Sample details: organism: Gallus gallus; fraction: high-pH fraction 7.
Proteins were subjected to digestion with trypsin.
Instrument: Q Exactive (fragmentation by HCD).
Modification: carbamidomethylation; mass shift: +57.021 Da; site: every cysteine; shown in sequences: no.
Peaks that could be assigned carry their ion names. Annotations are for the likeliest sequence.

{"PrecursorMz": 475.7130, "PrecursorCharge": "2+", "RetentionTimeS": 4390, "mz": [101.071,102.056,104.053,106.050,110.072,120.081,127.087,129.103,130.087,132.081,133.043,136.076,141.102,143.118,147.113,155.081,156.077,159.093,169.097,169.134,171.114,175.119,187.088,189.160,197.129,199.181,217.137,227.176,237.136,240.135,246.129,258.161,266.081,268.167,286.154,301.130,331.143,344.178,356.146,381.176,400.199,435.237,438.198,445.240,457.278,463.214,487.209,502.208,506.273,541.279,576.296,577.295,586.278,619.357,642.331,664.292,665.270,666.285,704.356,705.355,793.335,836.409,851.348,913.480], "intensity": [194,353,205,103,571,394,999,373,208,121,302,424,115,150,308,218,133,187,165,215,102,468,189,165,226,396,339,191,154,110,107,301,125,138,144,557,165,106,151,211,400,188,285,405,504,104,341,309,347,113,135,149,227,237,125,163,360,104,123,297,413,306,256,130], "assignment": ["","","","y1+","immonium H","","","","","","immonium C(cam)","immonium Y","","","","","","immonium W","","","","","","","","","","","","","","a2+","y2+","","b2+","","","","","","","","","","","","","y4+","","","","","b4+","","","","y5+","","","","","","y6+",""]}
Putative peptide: VWYHVCS (0.85); something else (0.15)
Mods: only the fixed ones | Chemical formula: C44H59N11O11S | Calculated mass: 949.4116 Da | Intensity explained: 21% | Bond coverage: 6 of 6 | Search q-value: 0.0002 | Cleavage: one end was not made by the enzyme